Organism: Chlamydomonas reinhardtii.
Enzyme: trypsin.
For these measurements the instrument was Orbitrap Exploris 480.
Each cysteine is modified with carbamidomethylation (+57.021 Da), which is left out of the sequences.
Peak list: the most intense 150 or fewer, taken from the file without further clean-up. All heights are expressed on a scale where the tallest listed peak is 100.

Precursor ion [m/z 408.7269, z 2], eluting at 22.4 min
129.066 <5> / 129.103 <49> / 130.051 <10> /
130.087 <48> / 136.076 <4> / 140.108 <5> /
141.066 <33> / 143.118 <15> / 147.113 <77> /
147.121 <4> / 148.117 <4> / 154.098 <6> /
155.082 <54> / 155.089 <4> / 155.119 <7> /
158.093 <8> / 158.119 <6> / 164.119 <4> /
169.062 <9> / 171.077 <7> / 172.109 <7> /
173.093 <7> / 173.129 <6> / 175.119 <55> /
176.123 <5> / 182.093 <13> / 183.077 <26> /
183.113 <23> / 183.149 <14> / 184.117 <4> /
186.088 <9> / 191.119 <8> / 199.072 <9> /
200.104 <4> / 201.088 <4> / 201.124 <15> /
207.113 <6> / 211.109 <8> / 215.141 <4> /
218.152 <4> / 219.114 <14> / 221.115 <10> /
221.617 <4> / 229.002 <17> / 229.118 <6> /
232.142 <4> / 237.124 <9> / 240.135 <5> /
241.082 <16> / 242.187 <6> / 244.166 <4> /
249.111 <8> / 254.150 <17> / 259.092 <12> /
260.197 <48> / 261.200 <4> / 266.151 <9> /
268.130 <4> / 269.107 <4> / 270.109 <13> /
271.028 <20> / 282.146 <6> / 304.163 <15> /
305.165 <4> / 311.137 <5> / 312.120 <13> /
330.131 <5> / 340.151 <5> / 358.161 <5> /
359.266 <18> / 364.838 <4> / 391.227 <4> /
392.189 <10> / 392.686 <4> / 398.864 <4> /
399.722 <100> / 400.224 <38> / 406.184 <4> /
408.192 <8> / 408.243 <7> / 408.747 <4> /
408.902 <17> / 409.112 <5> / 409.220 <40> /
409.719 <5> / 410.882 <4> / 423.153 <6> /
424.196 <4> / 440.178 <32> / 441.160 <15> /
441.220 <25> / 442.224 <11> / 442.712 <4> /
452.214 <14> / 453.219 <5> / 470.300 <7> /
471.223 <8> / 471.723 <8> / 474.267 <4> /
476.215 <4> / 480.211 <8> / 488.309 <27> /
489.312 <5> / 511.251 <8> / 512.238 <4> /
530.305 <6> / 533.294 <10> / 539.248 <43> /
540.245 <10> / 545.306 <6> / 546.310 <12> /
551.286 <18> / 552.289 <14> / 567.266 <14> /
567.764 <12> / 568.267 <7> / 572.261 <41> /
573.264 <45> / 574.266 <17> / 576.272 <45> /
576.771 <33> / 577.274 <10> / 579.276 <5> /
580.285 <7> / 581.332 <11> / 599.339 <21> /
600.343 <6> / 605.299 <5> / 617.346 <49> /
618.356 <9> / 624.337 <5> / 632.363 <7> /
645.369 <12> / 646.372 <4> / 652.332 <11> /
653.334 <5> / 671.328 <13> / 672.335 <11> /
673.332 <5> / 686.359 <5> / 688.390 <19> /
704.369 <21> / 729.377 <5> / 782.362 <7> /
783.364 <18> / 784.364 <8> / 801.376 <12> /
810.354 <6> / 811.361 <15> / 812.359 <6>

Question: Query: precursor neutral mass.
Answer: 815.439 Da, from (m/z − 1.00728) × 2.

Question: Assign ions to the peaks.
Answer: 147.113 y1 | 260.197 y2 | 359.266 y3 | 488.309 y4 | 617.346 y5 | 688.390 y6 | 200.104 b2 | 129.103 y1-H2O | 130.087 y1-NH3 | 242.187 y2-H2O | 470.300 y4-H2O | 599.339 y5-H2O | 182.093 b2-H2O | 183.077 b2-NH3 | 311.137 b3-H2O | 312.120 b3-NH3 | 440.178 b4-H2O | 441.160 b4-NH3 | 539.248 b5-H2O | 652.332 b6-H2O | 172.109 a2 | 399.722 p-H2O 2+ | 330.131 int. AEE | 340.151 int. EEV-H2O | 358.161 int. EEV | 148.117 y1 iso1 | 261.200 y2 iso1 | 400.224 p-H2O 2+ iso1 | 489.312 y4 iso1 | 600.343 y5-H2O iso1 | 653.334 b6-H2O iso1

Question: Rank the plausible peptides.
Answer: QAEEVLK
Est. probability: 99%